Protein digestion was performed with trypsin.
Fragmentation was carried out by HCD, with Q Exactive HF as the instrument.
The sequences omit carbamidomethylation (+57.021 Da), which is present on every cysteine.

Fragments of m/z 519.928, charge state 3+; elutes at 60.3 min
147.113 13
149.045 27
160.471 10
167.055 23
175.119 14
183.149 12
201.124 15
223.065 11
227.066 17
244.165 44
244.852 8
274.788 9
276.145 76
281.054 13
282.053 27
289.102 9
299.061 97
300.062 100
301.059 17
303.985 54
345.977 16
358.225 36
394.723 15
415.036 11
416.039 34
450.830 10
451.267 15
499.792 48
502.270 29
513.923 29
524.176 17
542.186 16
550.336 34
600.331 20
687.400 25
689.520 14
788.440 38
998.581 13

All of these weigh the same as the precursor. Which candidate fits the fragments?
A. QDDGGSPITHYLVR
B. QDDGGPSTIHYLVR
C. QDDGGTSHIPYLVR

Best fit: A

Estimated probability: 99%
Fragment annotation:
175.119 → y1 +R
550.336 → y4 +YLV
687.400 → y5 +H
788.440 → y6 +T
394.723 → y6++
451.267 → y7++ +I
998.581 → y8 +P
499.792 → y8++
600.331 → y11++ +GGS
227.066 → b2-NH3
542.186 → b6-H2O
513.923 → precursor-H2O+++